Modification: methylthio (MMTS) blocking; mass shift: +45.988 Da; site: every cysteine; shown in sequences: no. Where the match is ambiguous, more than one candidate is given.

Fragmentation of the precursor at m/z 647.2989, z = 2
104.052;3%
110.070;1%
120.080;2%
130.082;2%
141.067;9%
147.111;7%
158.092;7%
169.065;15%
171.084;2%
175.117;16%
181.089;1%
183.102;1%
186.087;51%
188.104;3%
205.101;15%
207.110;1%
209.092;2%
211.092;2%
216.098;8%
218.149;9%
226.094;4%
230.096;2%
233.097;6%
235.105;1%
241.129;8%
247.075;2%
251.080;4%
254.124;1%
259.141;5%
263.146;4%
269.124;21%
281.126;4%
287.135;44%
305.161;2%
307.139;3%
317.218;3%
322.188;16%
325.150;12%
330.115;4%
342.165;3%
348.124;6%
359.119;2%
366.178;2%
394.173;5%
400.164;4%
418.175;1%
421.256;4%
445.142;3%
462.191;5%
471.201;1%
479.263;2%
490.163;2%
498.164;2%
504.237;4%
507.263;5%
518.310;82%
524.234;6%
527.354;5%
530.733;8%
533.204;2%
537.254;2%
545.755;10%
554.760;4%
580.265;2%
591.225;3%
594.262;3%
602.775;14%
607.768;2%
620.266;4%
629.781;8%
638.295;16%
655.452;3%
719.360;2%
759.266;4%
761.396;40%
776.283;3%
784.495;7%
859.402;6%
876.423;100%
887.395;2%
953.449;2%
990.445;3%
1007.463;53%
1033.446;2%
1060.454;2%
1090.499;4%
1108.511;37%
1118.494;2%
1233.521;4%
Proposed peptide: ANTMDNEPVFR
Posterior probability: 0.99
PTMs: none; Molecular formula: C54H84N16O19S; Intensity explained: 75%; Bonds covered: 8 of 10; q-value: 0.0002; Observed mass: 1292.583 Da; Termini: one end was not made by the enzyme; Order not shown by the fragments: A1-N2, N6-E7
Fragment assignments:
104.052 M immonium
120.080 F immonium
158.092 a2
175.117 y1
186.087 b2
188.104 int NT-CO
205.101 int TM-CO
216.098 int NT
233.097 int TM
247.075 int MD
259.141 a3
269.124 b3-H2O
287.135 b3
305.161 y2-NH3
322.188 y2
348.124 int TMD
359.119 int DNE
400.164 b4-H2O
418.175 b4
421.256 y3
490.163 int MDNE
504.237 y8²⁺
518.310 y4
533.204 b5
545.755 y9-H2O²⁺
554.760 y9²⁺
602.775 y10-H2O²⁺
638.295 precursor-H2O²⁺
759.266 b7-NH3
761.396 y6
776.283 b7
859.402 y7-NH3
876.423 y7
990.445 y8-NH3
1007.463 y8
1090.499 y9-H2O
1108.511 y9

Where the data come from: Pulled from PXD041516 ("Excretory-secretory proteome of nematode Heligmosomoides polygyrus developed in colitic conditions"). Sample source (organism): Heligmosomoides polygyrus bakeri. Experimental condition: material: excretory-secretory products; time: L4 stage (6 days post infection). For digestion, trypsin was used. Acquisition was done on LTQ Orbitrap Elite.